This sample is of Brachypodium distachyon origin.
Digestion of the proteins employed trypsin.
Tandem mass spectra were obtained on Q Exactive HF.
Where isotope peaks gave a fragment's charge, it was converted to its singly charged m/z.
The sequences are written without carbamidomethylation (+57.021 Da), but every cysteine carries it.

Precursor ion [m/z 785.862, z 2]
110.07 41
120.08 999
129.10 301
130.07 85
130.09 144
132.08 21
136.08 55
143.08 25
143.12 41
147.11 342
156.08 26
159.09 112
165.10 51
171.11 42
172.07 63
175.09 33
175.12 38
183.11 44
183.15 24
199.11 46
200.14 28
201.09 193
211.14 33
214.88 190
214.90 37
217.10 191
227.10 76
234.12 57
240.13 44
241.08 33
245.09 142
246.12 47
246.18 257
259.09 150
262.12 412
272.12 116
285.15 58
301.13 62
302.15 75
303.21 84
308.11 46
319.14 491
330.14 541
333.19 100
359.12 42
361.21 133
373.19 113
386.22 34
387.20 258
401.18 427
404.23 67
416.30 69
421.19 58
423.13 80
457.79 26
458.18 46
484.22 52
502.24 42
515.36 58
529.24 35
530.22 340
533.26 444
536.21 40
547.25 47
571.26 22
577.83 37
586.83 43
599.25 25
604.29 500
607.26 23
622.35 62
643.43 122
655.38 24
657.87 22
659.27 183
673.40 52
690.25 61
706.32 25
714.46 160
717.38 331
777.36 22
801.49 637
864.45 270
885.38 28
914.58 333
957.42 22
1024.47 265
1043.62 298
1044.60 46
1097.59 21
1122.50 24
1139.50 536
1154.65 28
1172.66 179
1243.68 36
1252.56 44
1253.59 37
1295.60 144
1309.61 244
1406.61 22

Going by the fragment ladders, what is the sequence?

The precursor appears at m/z 785.862 with charge 2+; its neutral mass is 1569.709 Da.

In the y series, reading runs from the C-terminus and begins at water plus a proton (19.018):
y1 147.11: +128.09 = K
y2 246.18: +99.07 = V
y3 361.21: +115.03 = D
y5 533.26: +172.05 = a mass that would fit D + G
y6 604.29: +71.03 = A
y7 717.38: +113.09 = L/I
y8 864.45: +147.07 = F
y9 1024.47: +160.02 = C(+57.02)
y10 1139.50: +115.03 = D
y12 1309.61: +170.11 = a mass that would fit A + V, or G + L/I
Final y -> MH+: 261.11 = a mass that would fit F + N

Start at 1.007 (a proton) and follow the b series from the N-terminus:
b2 262.12: +261.11 = a mass that would fit F + N
b3 319.14: +57.02 = G
b5 547.25: +228.11 = a mass that would fit D + L/I, or E + V, or M + P

Given the precursor mass, the b ion at 319.14 and the y ion at 1139.50 break bonds that are 113.08 apart: L/I

Putting the steps together: <261.11>GLDCFLA<172.05>DVK. This is not a full sequence. Read L as L or I.

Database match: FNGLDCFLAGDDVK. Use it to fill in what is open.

FN weighs 261.111, for the gap of 261.11.
GD weighs 172.048, for the gap of 172.05.
Peptide mass: 1569.713 Da (calculated).

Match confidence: confident, 99%
Ion assignments: 120.08 imm F, 129.10 y1-H2O, 130.09 y1-NH3, 143.12 internal GL-CO, 147.11 y1, 171.11 internal GL, 172.07 internal NG, 234.12 a2, 245.09 b2-NH3, 246.18 y2, 262.12 b2, 285.15 internal NGL, 301.13 b3-H2O, 308.11 internal CF, 319.14 b3, 361.21 y3, 421.19 internal CFL, 423.13 internal DCF, 529.24 b5-H2O, 530.22 b5-NH3, 533.26 y5, 536.21 internal LDCF, 547.25 b5, 604.29 y6, 690.25 b6-NH3, 717.38 y7, 864.45 y8, 1024.47 y9, 1139.50 y10, 1309.61 y12, 1406.61 b13-H2O